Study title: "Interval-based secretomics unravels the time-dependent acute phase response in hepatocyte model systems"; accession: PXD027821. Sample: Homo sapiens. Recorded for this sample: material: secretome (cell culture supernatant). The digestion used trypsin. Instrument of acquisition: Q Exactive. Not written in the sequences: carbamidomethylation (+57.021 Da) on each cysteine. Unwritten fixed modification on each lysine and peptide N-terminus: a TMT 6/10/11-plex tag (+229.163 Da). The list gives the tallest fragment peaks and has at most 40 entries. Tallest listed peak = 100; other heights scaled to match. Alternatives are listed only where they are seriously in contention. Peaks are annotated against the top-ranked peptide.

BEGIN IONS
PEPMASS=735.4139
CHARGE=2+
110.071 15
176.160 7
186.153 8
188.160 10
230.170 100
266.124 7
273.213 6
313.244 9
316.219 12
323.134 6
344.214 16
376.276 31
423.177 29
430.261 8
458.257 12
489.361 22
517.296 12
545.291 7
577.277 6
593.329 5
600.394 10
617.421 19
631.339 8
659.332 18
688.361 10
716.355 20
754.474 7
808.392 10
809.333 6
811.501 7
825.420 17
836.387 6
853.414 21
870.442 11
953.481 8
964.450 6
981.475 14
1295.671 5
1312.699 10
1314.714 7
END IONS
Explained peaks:
  376.276 y1
  489.361 y2
  617.421 y3
  754.474 y4
  811.501 y5
  344.214 b1
  458.257 b2
  545.291 b3
  659.332 b4
  716.355 b5
  853.414 b6
  981.475 b7
  600.394 y3-NH3
  836.387 b6-NH3
  964.450 b7-NH3
  316.219 a1
  430.261 a2
  517.296 a3
  631.339 a4
  688.361 a5
  825.420 a6
  953.481 a7
  266.124 int. HQ
  110.071 immonium H
  230.170 cleaved tag
Proposed sequence: NNSNGHQLK [confident, 99%]
Chemical formula: C56[13C]8H106N18[15N]2O19 | Calculated mass: 1468.8152 Da | Error: -1.3 ppm | Backbone bonds with an ion: 8 of 8 | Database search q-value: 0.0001 | Measured neutral mass: 1468.813 Da | Residues whose order the peaks leave open: none